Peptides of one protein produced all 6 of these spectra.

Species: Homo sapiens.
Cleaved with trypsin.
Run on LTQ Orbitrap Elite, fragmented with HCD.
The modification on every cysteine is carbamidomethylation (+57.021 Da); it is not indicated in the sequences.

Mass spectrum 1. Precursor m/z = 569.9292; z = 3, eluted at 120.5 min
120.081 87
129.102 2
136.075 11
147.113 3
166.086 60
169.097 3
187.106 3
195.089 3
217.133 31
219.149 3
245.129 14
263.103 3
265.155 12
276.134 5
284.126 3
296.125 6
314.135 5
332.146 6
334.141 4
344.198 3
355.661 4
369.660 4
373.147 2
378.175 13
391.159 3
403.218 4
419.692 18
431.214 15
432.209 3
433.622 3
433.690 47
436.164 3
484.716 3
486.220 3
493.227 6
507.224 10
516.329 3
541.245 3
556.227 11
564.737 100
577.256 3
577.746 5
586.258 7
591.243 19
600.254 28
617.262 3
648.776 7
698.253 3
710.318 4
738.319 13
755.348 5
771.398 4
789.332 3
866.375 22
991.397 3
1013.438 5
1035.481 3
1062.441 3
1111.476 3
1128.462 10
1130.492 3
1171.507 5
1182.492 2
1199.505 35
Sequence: HGHVCFQFDAPFVF
Estimated probability: 99%
Next best: nothing close
Ion assignments:
120.081 87 Imm-F
129.102 2 unknown
136.075 11 unknown
147.113 3 unknown
166.086 60 y1
169.097 3 int. AP
187.106 3 unknown
195.089 3 b2
217.133 31 int. PF-CO
219.149 3 unknown
245.129 14 int. PF
263.103 3 int. FD
265.155 12 y2
276.134 5 int. FQ
284.126 3 int. DAP
296.125 6 b5++
314.135 5 b3-H2O
332.146 6 b3
334.141 4 int. FDA
344.198 3 int. PFV
355.661 4 unknown
369.660 4 b6++
373.147 2 unknown
378.175 13 unknown
391.159 3 int. QFD
403.218 4 a4
419.692 18 unknown
431.214 15 b4
432.209 3 unknown
433.622 3 unknown
433.690 47 b7++
436.164 3 int. CFQ
484.716 3 unknown
486.220 3 unknown
493.227 6 unknown
507.224 10 b8++
516.329 3 unknown
541.245 3 unknown
556.227 11 b9-NH3++
564.737 100 b9++
577.256 3 unknown
577.746 5 unknown
586.258 7 unknown
591.243 19 b5
600.254 28 b10++
617.262 3 unknown
648.776 7 b11++
698.253 3 unknown
710.318 4 a6
738.319 13 b6
755.348 5 unknown
771.398 4 unknown
789.332 3 unknown
866.375 22 b7
991.397 3 unknown
1013.438 5 b8
1035.481 3 unknown
1062.441 3 unknown
1111.476 3 unknown
1128.462 10 b9
1130.492 3 unknown
1171.507 5 a10
1182.492 2 b10-NH3
1199.505 35 b10

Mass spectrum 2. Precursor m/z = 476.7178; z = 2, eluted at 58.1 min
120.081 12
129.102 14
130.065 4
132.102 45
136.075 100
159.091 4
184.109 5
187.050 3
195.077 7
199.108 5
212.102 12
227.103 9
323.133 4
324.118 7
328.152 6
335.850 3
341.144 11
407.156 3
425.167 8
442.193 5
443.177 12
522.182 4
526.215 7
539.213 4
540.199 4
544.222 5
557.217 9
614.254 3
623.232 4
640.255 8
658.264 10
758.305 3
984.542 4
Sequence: NPETDTYI
Estimated probability: 99%
Next best: nothing close
Ion assignments:
120.081 12 unknown
129.102 14 unknown
130.065 4 unknown
132.102 45 y1
136.075 100 Imm-Y
159.091 4 unknown
184.109 5 a2
187.050 3 unknown
195.077 7 b2-NH3
199.108 5 int. PE-CO
212.102 12 b2
227.103 9 int. PE
323.133 4 b3-H2O
324.118 7 b3-NH3
328.152 6 int. PET
335.850 3 unknown
341.144 11 b3
407.156 3 unknown
425.167 8 b4-NH3
442.193 5 b4
443.177 12 int. PETD
522.182 4 unknown
526.215 7 unknown
539.213 4 b5-H2O
540.199 4 unknown
544.222 5 int. PETDT
557.217 9 b5
614.254 3 unknown
623.232 4 unknown
640.255 8 b6-H2O
658.264 10 b6
758.305 3 unknown
984.542 4 unknown

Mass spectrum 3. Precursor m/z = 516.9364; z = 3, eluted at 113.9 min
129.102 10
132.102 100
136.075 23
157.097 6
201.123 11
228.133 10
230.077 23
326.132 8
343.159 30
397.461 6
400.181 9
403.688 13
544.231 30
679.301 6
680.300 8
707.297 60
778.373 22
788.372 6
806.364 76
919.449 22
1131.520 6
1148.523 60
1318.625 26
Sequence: EREEYVLNDIGVI
Estimated probability: 99%
Next best: nothing close
Ion assignments:
129.102 10 int. GV-CO
132.102 100 y1
136.075 23 Imm-Y
157.097 6 int. GV
201.123 11 unknown
228.133 10 int. LN
230.077 23 int. ND
326.132 8 unknown
343.159 30 int. LND
397.461 6 unknown
400.181 9 int. NDIG
403.688 13 b6++
544.231 30 b4
679.301 6 a5
680.300 8 unknown
707.297 60 b5
778.373 22 a6
788.372 6 unknown
806.364 76 b6
919.449 22 b7
1131.520 6 unknown
1148.523 60 b9
1318.625 26 b11

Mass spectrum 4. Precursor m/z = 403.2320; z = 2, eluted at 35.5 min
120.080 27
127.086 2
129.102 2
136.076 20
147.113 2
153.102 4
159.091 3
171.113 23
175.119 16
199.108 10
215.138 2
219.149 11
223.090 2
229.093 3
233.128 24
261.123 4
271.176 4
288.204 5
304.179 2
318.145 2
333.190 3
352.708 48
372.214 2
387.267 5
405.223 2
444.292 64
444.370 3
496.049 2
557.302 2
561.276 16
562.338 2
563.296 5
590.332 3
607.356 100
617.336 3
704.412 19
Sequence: TPYGVLR
Estimated probability: 99%
Next best: nothing close
Ion assignments:
120.080 27 unknown
127.086 2 unknown
129.102 2 unknown
136.076 20 Imm-Y
147.113 2 unknown
153.102 4 unknown
159.091 3 unknown
171.113 23 a2
175.119 16 y1
199.108 10 b2
215.138 2 unknown
219.149 11 unknown
223.090 2 unknown
229.093 3 unknown
233.128 24 int. PY-CO
261.123 4 int. PY
271.176 4 y2-NH3
288.204 5 y2
304.179 2 y5++
318.145 2 int. PYG
333.190 3 unknown
352.708 48 y6++
372.214 2 unknown
387.267 5 y3
405.223 2 unknown
444.292 64 y4
444.370 3 unknown
496.049 2 unknown
557.302 2 unknown
561.276 16 unknown
562.338 2 unknown
563.296 5 unknown
590.332 3 y5-NH3
607.356 100 y5
617.336 3 unknown
704.412 19 y6

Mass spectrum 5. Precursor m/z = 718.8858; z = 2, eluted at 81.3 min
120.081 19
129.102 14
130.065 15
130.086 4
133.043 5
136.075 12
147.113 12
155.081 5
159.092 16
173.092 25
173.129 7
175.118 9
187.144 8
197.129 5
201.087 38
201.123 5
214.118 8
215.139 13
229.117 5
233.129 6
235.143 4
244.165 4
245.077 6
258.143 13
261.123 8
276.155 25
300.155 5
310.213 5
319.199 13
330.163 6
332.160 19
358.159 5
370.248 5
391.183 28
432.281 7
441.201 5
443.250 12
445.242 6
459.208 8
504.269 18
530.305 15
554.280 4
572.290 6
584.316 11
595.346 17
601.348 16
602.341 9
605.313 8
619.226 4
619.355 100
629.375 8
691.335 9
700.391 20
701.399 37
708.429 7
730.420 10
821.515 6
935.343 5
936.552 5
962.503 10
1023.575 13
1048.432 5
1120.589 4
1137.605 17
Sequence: AEVNSDLIYITAK
Estimated probability: 99%
Next best: nothing close
Ion assignments:
120.081 19 unknown
129.102 14 y1-H2O
130.065 15 unknown
130.086 4 y1-NH3
133.043 5 unknown
136.075 12 Imm-Y
147.113 12 y1
155.081 5 unknown
159.092 16 unknown
173.092 25 a2
173.129 7 unknown
175.118 9 unknown
187.144 8 unknown
197.129 5 unknown
201.087 38 b2
201.123 5 y2-NH3
214.118 8 unknown
215.139 13 unknown
229.117 5 unknown
233.129 6 unknown
235.143 4 unknown
244.165 4 unknown
245.077 6 unknown
258.143 13 unknown
261.123 8 unknown
276.155 25 unknown
300.155 5 b3
310.213 5 unknown
319.199 13 y3
330.163 6 unknown
332.160 19 unknown
358.159 5 unknown
370.248 5 unknown
391.183 28 unknown
432.281 7 y4
441.201 5 unknown
443.250 12 unknown
445.242 6 unknown
459.208 8 unknown
504.269 18 unknown
530.305 15 unknown
554.280 4 unknown
572.290 6 unknown
584.316 11 unknown
595.346 17 y5
601.348 16 unknown
602.341 9 unknown
605.313 8 unknown
619.226 4 unknown
619.355 100 unknown
629.375 8 unknown
691.335 9 unknown
700.391 20 unknown
701.399 37 unknown
708.429 7 y6
730.420 10 unknown
821.515 6 y7
935.343 5 unknown
936.552 5 unknown
962.503 10 unknown
1023.575 13 y9
1048.432 5 unknown
1120.589 4 y10-NH3
1137.605 17 y10

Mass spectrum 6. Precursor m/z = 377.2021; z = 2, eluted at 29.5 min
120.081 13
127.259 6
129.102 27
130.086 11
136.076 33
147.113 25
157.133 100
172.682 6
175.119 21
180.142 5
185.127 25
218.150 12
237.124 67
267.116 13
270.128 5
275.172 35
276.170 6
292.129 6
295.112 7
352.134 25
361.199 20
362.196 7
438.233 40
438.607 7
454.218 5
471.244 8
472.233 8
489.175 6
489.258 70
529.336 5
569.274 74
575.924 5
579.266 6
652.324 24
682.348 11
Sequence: ALMYGAK
Estimated probability: 99%
Next best: nothing close
Ion assignments:
120.081 13 unknown
127.259 6 unknown
129.102 27 y1-H2O
130.086 11 y1-NH3
136.076 33 Imm-Y
147.113 25 y1
157.133 100 a2
172.682 6 unknown
175.119 21 unknown
180.142 5 unknown
185.127 25 b2
218.150 12 y2
237.124 67 unknown
267.116 13 int. MY-CO
270.128 5 unknown
275.172 35 y3
276.170 6 unknown
292.129 6 int. YGA
295.112 7 int. MY
352.134 25 int. MYG
361.199 20 unknown
362.196 7 unknown
438.233 40 y4
438.607 7 unknown
454.218 5 unknown
471.244 8 unknown
472.233 8 unknown
489.175 6 unknown
489.258 70 unknown
529.336 5 unknown
569.274 74 y5
575.924 5 unknown
579.266 6 unknown
652.324 24 unknown
682.348 11 y6

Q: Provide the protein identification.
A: Coagulation factor XIII A chain (F13A1, P00488).

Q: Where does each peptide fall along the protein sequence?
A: TPYGVLR (166-172), NPETDTYI (176-183), EREEYVLNDIGVI (201-213), HGHVCFQFDAPFVF (420-433), AEVNSDLIYITAK (434-446), ALMYGAK (498-504).

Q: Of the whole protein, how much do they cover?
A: Together they cover 62 out of 732 residues (8%).